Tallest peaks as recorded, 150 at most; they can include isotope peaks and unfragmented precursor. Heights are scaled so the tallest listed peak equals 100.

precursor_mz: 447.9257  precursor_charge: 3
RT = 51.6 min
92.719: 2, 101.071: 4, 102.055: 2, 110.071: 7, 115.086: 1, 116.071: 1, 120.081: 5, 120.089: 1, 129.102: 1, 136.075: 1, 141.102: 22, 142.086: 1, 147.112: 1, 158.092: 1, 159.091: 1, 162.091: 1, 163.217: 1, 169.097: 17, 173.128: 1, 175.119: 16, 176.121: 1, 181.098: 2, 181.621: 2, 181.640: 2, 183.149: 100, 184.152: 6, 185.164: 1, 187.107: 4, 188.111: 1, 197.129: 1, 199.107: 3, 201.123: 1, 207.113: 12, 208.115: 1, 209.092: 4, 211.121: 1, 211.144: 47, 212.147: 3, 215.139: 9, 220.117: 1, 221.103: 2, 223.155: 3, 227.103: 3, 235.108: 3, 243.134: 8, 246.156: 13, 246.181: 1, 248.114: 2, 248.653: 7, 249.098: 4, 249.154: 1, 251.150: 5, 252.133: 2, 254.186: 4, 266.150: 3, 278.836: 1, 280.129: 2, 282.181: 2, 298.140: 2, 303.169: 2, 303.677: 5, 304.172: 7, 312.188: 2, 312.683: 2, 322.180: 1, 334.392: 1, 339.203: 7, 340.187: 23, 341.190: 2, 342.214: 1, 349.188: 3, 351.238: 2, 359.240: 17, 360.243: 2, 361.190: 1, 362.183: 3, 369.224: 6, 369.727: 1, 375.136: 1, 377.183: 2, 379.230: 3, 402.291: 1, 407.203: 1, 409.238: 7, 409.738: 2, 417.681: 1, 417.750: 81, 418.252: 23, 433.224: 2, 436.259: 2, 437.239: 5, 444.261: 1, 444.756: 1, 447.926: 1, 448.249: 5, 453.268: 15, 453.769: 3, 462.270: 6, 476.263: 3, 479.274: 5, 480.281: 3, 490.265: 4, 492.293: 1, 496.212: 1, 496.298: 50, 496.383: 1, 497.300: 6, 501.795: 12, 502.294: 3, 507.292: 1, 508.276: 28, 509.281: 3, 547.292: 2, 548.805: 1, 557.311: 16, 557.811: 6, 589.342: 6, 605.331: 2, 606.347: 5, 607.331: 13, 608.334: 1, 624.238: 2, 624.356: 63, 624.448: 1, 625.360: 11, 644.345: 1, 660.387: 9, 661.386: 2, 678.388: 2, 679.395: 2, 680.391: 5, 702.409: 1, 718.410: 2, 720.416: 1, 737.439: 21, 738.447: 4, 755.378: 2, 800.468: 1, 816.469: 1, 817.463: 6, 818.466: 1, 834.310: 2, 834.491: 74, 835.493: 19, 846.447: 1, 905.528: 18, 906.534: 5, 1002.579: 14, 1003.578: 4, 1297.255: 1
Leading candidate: PLEPAPIQHLAR
Confidence in the match: firm
Modified residues: none
Elemental formula: C61H100N18O16
Theoretical neutral mass: 1340.7565 Da
Error: -0.9 ppm
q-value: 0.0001
Order not fixed by the main ion series: P1-L2
Interpreted peaks: 101.07 Q immonium, 102.06 E immonium, 110.07 H immonium, 141.10 int. PA-CO, 158.09 y1-NH3, 169.10 int. PA, 175.12 y1, 176.12 y1 isotope, 183.15 a2, 184.15 a2 isotope, 199.11 int. EP-CO, 209.09 int. EP-H2O, 211.14 b2, 212.15 b2 isotope, 215.14 int. LE-CO, 223.16 int. HL-CO, 227.10 int. EP, 243.13 int. LE, 246.16 y2, 248.65 y4 2+, 249.15 y4 2+ isotope, 251.15 int. HL, 266.15 int. PAP, 280.13 int. EPA-H2O, 282.18 int. API, 298.14 int. EPA, 304.17 y5-NH3 2+, 312.19 a3, 312.68 y5 2+, 339.20 int. PIQ, 340.19 b3, 341.19 b3 isotope, 342.21 y3-NH3, 359.24 y3, 360.24 y3 isotope, 369.22 y6 2+, 369.73 y6 2+ isotope, 379.23 int. PAPI, 409.24 y7-NH3 2+, 409.74 y7-NH3 2+ isotope, 417.75 y7 2+, 418.25 y7 2+ isotope, 437.24 b4, 444.76 y8-NH3 2+, 447.93 p 3+, 453.27 y8 2+, 453.77 y8 2+ isotope, 476.26 int. PIQH, 479.27 y4-NH3, 480.28 a5, 490.27 b5-H2O, 492.29 int. IQHL, 496.30 y4, 497.30 y4 isotope, 501.80 y9 2+, 502.29 y9 2+ isotope, 507.29 int. PAPIQ, 508.28 b5, 509.28 b5 isotope, 548.81 b10 2+, 557.31 y10-H2O 2+, 557.81 y10-H2O 2+ isotope, 589.34 int. PIQHL, 605.33 b6, 607.33 y5-NH3, 608.33 y5-NH3 isotope, 624.36 y5, 625.36 y5 isotope, 718.41 b7, 720.42 y6-NH3, 737.44 y6, 738.45 y6 isotope, 817.46 y7-NH3, 818.47 y7-NH3 isotope, 834.49 y7, 835.49 y7 isotope, 905.53 y8, 906.53 y8 isotope, 1002.58 y9, 1003.58 y9 isotope

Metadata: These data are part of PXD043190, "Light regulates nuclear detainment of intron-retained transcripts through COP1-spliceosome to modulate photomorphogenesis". Material from Arabidopsis thaliana was analysed. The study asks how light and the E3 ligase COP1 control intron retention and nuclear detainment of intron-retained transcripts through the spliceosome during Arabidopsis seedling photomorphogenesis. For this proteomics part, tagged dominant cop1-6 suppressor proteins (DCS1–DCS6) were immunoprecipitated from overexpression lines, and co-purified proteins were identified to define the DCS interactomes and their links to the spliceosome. Sample details: genotype: DCS3 overexpression (HA tag); treatment: immunoprecipitation bait DCS3 (HA tag). Digestion: trypsin. Instrument: Orbitrap Fusion; fragmentation: HCD.